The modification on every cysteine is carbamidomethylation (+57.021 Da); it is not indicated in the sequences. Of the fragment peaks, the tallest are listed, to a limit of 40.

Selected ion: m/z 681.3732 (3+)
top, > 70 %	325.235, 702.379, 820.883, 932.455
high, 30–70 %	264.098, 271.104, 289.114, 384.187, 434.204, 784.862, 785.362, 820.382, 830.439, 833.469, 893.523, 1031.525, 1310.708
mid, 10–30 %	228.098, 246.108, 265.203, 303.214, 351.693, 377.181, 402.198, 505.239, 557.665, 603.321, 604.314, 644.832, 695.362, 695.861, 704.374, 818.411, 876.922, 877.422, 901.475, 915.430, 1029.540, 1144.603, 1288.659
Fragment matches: 264.098 b2, 351.693 y7++, 377.181 b3, 402.198 y4-H2O, 434.204 b4, 505.239 b5, 604.314 b6, 702.379 y7, 830.439 y9, 833.469 y19++, 901.475 y10, 1029.540 y12, 1310.708 y15
Proposed peptide: [Carbamyl]-GYLGAVKPLAGAAGAPGKGSEK
Certainty: 0.90
Chemical formula: C90H148N26O28
Monoisotopic mass: 2041.0956 Da
Precursor error: +1.0 ppm
Share of listed intensity explained: 32%
Cleavages seen: 10 of 21
Source protein: E3 SUMO-protein ligase CBX4 (CBX4, O00257)
Position in protein: 206-227
Precursor neutral mass: 2041.098 Da
Stretches of unproven order: G1-Y2, P8-A10, G11-A12, G14-A15, P16-K22

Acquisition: The sample comes from Homo sapiens. Conditions of this sample: strain: U2OS; treatment: hydroxyurea; time: 2 h; extract: His10-SUMO-2 conjugate purification (denaturing). Protease for the digest: trypsin. Method used for fragmentation: HCD.